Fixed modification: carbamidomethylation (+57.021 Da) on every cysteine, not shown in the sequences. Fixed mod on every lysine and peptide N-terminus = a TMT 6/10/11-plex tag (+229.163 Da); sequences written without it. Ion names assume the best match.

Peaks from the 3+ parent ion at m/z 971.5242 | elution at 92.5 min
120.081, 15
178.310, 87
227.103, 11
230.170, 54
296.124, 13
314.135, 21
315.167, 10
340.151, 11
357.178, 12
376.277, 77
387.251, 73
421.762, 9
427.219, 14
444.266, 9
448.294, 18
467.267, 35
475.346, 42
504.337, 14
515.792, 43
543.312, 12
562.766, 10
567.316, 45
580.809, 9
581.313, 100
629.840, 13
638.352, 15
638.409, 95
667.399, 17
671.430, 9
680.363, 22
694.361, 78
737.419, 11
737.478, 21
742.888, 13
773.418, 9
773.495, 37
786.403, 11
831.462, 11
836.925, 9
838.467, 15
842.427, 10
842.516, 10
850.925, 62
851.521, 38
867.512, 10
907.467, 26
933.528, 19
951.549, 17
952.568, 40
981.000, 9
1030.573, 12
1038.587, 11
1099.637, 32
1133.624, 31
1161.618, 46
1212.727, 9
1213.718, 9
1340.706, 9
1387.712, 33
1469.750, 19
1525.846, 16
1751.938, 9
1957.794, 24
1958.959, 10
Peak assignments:
376.277 y1 +K
475.346 y2 +V
638.409 y3 +Y
737.478 y4 +V
851.521 y5 +N
952.568 y6 +T
1099.637 y7 +F
1212.727 y8 +L
1525.846 y11 +PSE
1751.938 y13 +PE
773.495 b3 +AKD
387.251 b3++
933.528 b4 +C
467.267 b4++
1030.573 b5 +P
515.792 b5++
1161.618 b6 +M
581.313 b6++
629.840 b7++ +P
1387.712 b8 +E
694.361 b8++
742.888 b9++ +P
786.403 b10++ +S
850.925 b11++ +E
907.467 b12++ +L
981.000 b13++ +F
1133.624 a6
227.103 internal PE
296.124 internal EPS-H2O
314.135 internal EPS
315.167 internal TNV
427.219 internal PSEL
120.081 imm(F)
230.170 intact tag
Best candidate: AKDCPMPEPSELFTNVYVK (0.99)
Modifications: only the fixed ones; Precursor mass error: +2.6 ppm; Share of listed intensity explained: 71%; Observed mass: 2911.551 Da; Order not fixed by the main ion series: A1-D3

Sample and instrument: Origin (species): Arabidopsis thaliana. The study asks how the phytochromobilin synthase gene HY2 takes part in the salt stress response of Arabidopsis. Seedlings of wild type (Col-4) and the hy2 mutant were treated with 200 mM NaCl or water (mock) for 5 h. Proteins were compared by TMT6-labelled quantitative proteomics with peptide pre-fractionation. Experimental condition: strain: Col-4; material: seedlings; genotype: wild type; medium: half-strength Murashige and Skoog, 1% sucrose, agar; fraction: 5. Protease for the digest: trypsin. Fragmentation: HCD; instrument: Orbitrap Fusion Lumos.